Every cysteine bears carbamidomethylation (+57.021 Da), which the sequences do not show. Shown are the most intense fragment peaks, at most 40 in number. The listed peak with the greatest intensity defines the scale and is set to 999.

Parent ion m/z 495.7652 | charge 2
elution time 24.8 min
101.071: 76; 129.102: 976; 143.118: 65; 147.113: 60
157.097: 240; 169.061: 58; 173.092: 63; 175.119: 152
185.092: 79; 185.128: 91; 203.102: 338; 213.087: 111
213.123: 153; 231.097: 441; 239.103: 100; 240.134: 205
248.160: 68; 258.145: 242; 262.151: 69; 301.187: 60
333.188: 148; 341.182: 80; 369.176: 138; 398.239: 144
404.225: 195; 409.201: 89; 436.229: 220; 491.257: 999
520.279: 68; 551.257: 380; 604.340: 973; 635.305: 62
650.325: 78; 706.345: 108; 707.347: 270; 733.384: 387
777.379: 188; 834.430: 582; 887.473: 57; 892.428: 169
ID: GVTELSAASR
Posterior probability: 99%
Mods: none; Formula: C40H71N13O16; Theoretical neutral mass: 989.5142 Da; Precursor mass error: +1.7 ppm; Share of listed intensity explained: 69%; Backbone bonds with an ion: 8 of 9; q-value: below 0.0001; Order taken from the database: G1-V2
Matched peaks:
101.071: 76 "?"; 129.102: 976 "a2"; 143.118: 65 "?"; 147.113: 60 "?"
157.097: 240 "b2"; 169.061: 58 "?"; 173.092: 63 "?"; 175.119: 152 "y1"
185.092: 79 "?"; 185.128: 91 "?"; 203.102: 338 "internal TE-CO"; 213.087: 111 "internal TE-H2O"
213.123: 153 "?"; 231.097: 441 "internal TE"; 239.103: 100 "?"; 240.134: 205 "b3-H2O"
248.160: 68 "?"; 258.145: 242 "b3"; 262.151: 69 "y2"; 301.187: 60 "?"
333.188: 148 "y3"; 341.182: 80 "?"; 369.176: 138 "b4-H2O"; 398.239: 144 "?"
404.225: 195 "y4"; 409.201: 89 "?"; 436.229: 220 "?"; 491.257: 999 "y5"
520.279: 68 "?"; 551.257: 380 "?"; 604.340: 973 "y6"; 635.305: 62 "?"
650.325: 78 "?"; 706.345: 108 "?"; 707.347: 270 "?"; 733.384: 387 "y7"
777.379: 188 "?"; 834.430: 582 "y8"; 887.473: 57 "?"; 892.428: 169 "?"

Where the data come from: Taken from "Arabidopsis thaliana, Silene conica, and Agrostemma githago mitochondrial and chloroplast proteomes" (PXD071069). The study asks how loss of mitochondrial tRNA and ribosomal protein genes has reshaped the mitochondrial translation machinery, by comparing proteomes of purified mitochondria, purified chloroplasts and total leaf tissue across flowering plants with different mitochondrial gene content. Two biological replicates were taken per species and sample type. This subset holds the Arabidopsis thaliana purified chloroplast replicates. Experimental condition: organism: Arabidopsis thaliana; strain: Col-0; material: purified chloroplasts from rosette leaves; time: about 9 weeks after sowing; medium: potting mix, short day (10 h light); extract: PreOmics iST lysis, S-trap tryptic digest. The digestion used trypsin. Recorded with HCD fragmentation (instrument: Q Exactive HF).